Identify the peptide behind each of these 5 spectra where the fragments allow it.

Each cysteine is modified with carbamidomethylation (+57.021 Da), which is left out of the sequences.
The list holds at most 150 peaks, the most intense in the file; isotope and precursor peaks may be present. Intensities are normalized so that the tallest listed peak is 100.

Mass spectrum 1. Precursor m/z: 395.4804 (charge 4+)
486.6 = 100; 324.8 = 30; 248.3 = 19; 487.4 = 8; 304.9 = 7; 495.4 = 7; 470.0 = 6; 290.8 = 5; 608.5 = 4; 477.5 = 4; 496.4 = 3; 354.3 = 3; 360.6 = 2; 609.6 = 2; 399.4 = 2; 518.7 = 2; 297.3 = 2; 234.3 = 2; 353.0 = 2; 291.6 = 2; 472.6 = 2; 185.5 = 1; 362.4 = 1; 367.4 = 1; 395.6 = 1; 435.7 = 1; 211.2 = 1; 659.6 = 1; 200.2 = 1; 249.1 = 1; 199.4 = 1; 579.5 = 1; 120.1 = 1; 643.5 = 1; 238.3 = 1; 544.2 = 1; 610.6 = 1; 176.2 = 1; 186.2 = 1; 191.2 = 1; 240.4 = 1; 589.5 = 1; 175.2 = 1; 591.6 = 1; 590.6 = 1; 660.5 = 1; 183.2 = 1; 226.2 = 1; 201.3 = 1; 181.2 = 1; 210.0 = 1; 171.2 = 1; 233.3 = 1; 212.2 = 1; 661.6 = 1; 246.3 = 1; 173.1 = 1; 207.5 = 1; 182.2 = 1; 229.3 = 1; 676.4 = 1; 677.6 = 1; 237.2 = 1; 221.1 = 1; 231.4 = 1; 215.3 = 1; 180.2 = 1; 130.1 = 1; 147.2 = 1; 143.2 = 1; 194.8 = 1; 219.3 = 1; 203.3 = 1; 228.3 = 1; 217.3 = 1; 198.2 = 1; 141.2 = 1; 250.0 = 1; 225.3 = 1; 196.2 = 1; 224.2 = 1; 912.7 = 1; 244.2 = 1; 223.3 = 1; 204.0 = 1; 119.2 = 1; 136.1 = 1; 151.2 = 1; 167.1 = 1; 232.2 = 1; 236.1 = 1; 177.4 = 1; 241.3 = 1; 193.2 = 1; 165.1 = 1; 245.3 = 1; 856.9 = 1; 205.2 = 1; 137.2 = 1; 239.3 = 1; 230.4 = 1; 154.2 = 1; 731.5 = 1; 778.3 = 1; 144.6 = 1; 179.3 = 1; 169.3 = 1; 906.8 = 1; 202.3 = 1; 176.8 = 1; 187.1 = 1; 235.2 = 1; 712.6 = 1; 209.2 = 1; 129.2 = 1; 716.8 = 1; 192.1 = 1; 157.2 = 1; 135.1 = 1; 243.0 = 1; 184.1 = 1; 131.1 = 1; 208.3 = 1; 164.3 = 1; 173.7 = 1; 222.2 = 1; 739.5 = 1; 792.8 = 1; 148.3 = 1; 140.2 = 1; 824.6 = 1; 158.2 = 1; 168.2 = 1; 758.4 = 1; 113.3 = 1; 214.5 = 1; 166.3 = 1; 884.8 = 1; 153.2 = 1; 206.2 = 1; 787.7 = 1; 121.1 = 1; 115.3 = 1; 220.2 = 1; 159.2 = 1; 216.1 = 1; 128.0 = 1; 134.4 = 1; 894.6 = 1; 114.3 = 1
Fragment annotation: 248.3 [b5++] | 304.9 [b6++] | 324.8 [y10+++] | 486.6 [y10++] | 495.4 [b5] | 496.4 [b5 13C] | 608.5 [b6]
Top hit: KATPPIPSKPPGGFGK (tentative, 60%) / none of these (tentative, 40%)

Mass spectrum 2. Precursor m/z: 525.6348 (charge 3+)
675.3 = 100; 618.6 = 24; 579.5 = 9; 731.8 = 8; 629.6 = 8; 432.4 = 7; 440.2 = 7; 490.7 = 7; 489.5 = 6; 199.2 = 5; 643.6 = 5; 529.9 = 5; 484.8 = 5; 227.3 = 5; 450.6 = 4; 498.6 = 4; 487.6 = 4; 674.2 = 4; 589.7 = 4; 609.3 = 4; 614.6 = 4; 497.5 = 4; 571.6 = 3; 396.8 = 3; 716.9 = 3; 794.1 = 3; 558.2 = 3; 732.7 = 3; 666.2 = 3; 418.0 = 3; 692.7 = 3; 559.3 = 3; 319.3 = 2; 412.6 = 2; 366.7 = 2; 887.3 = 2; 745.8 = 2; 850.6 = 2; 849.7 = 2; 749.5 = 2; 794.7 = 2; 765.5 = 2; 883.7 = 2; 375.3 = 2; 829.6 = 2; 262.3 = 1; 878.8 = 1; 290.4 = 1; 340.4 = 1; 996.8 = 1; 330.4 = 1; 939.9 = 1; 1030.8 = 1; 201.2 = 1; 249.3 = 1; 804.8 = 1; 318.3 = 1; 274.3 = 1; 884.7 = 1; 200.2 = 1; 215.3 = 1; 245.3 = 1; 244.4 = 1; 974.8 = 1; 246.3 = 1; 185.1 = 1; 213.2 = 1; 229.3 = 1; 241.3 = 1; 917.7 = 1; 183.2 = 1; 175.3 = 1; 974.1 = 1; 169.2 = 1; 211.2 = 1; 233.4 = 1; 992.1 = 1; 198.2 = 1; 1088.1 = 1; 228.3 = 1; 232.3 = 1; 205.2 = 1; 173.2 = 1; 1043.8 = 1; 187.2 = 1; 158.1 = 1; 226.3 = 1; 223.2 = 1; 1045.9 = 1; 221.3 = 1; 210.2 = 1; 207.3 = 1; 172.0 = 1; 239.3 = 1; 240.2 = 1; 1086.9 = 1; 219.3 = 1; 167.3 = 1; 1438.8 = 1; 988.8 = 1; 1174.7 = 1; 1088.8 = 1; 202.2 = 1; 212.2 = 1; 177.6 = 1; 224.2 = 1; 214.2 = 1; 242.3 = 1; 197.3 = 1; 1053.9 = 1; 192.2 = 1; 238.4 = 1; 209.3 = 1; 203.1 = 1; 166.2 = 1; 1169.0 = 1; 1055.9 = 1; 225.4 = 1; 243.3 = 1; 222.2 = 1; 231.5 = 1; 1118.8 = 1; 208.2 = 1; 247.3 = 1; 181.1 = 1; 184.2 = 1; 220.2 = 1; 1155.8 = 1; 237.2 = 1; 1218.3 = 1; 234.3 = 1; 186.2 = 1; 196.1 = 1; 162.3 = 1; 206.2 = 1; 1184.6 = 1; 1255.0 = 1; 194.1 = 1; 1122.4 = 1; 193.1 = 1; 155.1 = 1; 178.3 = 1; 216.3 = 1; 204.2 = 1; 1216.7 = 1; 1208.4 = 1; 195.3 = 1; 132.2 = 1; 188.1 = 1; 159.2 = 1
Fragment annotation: 199.2 [a2] | 227.3 [b2] | 579.5 [y10-H2O++] | 675.3 [y12++] | 731.8 [y13++]
Top hit: LLATNPSFKEVLSR (fair, 80%) / none of these (speculative, 20%)

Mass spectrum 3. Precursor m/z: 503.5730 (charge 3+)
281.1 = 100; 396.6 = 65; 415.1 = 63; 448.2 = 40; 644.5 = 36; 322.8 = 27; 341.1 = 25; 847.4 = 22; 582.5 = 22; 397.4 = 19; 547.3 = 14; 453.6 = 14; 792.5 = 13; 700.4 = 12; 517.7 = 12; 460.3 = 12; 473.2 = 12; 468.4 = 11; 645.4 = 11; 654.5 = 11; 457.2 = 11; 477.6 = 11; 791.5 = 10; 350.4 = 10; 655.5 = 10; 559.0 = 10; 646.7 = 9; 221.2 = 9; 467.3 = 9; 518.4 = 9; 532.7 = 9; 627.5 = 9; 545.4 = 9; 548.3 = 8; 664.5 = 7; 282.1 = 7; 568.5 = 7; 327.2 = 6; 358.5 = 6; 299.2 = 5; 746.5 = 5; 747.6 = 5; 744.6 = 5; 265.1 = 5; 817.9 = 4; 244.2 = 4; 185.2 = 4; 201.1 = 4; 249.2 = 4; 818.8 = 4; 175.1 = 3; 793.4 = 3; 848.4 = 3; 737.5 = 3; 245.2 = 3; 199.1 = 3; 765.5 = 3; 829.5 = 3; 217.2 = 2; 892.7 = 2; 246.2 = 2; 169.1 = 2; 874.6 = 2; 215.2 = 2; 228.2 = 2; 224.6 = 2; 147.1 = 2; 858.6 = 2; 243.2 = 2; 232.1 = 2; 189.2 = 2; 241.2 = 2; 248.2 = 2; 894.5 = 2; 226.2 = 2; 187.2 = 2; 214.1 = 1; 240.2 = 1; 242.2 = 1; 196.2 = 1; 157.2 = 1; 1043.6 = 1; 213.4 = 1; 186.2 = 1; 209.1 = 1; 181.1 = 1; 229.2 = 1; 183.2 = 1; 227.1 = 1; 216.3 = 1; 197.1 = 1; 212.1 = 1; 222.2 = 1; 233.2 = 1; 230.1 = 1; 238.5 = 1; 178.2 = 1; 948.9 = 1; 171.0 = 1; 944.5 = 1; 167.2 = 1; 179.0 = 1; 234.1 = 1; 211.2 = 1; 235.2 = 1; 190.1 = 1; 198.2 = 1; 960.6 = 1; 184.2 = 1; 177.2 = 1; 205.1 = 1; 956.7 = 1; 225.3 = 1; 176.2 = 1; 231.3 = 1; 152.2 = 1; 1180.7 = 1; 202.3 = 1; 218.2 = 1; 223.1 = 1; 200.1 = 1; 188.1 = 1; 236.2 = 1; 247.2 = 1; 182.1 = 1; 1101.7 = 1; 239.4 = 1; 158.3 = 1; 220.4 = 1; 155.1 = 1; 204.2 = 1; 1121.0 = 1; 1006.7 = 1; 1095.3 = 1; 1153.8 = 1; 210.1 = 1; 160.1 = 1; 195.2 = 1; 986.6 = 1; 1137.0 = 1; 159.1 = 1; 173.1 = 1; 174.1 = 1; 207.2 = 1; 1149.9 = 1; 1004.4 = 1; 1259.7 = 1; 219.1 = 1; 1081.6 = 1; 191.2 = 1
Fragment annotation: 175.1 [y1] | 199.1 [b2-H2O] | 217.2 [b2] | 322.8 [y5++] | 396.6 [y6++] | 448.2 [y3] | 457.2 [b4-H2O] | 460.3 [y7++] | 517.7 [y8++] | 547.3 [y4] | 582.5 [y9++] | 627.5 [y5-NH3] | 644.5 [y5] | 645.4 [y5 13C] | 700.4 [b6-H2O] | 791.5 [y6] | 847.4 [b7-H2O] | 848.4 [b7-H2O 13C]
Top hit: ESEEDKFPVCIR (firm, 99%)
Formula: C64H101N17O23S; Precursor mass error: -0.3 ppm; Share of listed intensity explained: 37%; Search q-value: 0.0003; Residues whose order the peaks leave open: E1-S2, C10-I11

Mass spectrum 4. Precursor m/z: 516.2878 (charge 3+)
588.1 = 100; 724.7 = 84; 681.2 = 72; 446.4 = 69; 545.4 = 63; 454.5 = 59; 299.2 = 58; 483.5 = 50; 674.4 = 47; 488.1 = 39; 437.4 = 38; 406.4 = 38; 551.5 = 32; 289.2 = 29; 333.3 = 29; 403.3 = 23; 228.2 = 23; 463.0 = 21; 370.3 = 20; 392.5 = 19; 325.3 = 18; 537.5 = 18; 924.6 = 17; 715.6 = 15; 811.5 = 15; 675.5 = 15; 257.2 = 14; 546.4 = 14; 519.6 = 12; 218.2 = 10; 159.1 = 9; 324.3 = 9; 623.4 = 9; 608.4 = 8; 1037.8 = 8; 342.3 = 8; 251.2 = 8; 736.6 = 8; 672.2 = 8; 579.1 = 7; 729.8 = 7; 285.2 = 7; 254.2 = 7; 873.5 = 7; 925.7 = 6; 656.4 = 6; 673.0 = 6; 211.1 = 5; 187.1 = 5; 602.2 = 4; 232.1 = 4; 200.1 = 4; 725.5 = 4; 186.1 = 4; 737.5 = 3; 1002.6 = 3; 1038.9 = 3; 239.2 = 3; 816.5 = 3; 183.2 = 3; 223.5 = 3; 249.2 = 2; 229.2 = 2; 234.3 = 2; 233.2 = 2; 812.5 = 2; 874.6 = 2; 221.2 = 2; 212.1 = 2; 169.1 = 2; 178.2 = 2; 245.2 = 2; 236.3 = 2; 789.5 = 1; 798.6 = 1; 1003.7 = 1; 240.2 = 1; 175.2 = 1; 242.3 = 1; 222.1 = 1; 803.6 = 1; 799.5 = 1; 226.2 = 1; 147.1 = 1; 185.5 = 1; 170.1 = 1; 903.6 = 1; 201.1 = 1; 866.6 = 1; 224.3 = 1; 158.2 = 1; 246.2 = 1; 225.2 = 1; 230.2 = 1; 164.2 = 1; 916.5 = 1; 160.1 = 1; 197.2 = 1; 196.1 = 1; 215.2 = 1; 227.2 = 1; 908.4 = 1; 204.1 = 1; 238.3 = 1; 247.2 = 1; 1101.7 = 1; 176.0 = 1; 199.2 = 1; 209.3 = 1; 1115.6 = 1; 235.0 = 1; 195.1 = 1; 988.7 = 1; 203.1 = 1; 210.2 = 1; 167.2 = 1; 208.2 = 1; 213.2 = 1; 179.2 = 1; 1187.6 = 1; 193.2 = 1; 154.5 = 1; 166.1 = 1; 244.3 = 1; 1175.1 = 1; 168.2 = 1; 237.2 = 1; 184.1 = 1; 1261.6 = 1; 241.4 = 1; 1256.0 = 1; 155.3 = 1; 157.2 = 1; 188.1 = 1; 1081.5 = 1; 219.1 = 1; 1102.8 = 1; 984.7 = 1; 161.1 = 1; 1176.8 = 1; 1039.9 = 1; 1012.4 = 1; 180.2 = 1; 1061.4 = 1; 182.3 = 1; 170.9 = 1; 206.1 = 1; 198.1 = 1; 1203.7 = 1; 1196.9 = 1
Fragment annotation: 187.1 [b2] | 232.1 [y2] | 333.3 [y3] | 392.5 [y10+++] | 406.4 [y7++] | 437.4 [b7++] | 446.4 [y4] | 454.5 [y11+++] | 463.0 [y8++] | 483.5 [y12+++] | 519.6 [y9++] | 545.4 [y5] | 546.4 [y5 13C] | 551.5 [b9++] | 579.1 [y10-H2O++] | 588.1 [y10++] | 623.4 [b5] | 656.4 [y6-H2O] | 674.4 [y6] | 675.5 [y6 13C] | 681.2 [y11++] | 715.6 [y12-H2O++] | 724.7 [y12++] | 736.6 [b6] | 737.5 [b6 13C] | 811.5 [y7] | 812.5 [y7 13C] | 873.5 [b7] | 874.6 [b7 13C] | 924.6 [y8] | 925.7 [y8 13C] | 1002.6 [b8] | 1003.7 [b8 13C] | 1037.8 [y9] | 1038.9 [y9 13C]
Top hit: VSWHLLHEVLTGR (firm, 99%)
Formula: C71H111N21O18; Precursor mass error: -0.0 ppm; Share of listed intensity explained: 67%; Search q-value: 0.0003; Residues whose order the peaks leave open: G12-R13

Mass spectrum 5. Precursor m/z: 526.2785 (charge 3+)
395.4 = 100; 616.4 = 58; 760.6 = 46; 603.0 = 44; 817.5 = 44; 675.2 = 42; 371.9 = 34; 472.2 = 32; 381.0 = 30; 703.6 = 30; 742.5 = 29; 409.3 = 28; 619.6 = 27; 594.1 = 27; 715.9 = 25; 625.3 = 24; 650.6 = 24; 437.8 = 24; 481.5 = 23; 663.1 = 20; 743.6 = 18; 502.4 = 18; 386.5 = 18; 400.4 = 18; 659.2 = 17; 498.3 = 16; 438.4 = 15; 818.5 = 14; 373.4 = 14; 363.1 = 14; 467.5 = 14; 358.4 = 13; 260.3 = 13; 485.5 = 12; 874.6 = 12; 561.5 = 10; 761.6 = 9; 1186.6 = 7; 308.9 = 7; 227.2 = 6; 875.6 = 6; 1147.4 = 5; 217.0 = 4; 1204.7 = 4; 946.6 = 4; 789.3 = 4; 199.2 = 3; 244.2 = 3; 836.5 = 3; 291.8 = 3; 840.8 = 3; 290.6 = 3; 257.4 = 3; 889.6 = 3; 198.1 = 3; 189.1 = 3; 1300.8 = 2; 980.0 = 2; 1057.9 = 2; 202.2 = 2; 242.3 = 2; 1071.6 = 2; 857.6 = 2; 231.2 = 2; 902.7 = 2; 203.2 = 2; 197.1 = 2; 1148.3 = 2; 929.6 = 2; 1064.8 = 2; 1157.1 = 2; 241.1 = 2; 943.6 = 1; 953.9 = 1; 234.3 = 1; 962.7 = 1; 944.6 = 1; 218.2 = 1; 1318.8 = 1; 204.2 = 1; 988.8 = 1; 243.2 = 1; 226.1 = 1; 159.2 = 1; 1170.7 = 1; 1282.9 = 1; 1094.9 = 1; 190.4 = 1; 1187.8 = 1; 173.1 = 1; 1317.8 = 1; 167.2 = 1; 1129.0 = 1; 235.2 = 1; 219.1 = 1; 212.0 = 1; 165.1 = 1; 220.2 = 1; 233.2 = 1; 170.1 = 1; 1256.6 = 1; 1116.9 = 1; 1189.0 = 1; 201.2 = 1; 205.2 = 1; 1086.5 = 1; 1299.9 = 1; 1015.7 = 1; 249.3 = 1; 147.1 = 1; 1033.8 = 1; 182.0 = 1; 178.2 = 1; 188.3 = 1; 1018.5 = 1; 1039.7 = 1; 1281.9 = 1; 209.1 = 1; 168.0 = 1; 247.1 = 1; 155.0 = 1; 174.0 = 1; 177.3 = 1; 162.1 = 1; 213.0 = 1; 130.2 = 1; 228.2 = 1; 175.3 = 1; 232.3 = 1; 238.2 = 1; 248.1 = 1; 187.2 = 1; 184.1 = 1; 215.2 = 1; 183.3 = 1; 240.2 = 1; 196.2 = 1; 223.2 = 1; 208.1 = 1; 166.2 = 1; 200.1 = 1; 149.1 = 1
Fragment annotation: 242.3 [y2-H2O] | 260.3 [y2] | 373.4 [y3] | 381.0 [y7++] | 400.4 [b7-H2O++] | 409.3 [b7++] | 437.8 [b8++] | 485.5 [b9-H2O++] | 594.1 [b11-H2O++] | 603.0 [b11++] | 650.6 [b12-H2O++] | 703.6 [y6] | 715.9 [b13++] | 760.6 [y7] | 761.6 [y7 13C] | 817.5 [b7] | 818.5 [b7 13C] | 874.6 [b8] | 875.6 [b8 13C] | 1186.6 [b11-H2O] | 1187.8 [b11-H2O 13C] | 1204.7 [b11]
Top hit: LSQLCSQGLCGLIK (fair, 80%) / none of these (speculative, 20%)

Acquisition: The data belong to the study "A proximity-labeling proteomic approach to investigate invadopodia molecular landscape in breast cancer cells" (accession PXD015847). Sampled organism(s): Homo sapiens. BioID proximity biotinylation was used to map the in-cell neighbours of the invadopodia protein Tks5 in MDA-MB-231 breast cancer cells seeded on gelatin. Biotinylated proteins captured from cells expressing full-length Tks5-BirA*, PX-domain-deleted Tks5-BirA* (short form, not localized to invadopodia) or BirA* alone were compared by label-free quantification, with biological duplicates each injected three times. Proteolysis was carried out with trypsin. Spectra were acquired on LTQ Orbitrap Velos. Expect fragment mass errors of up to 0.5 m/z.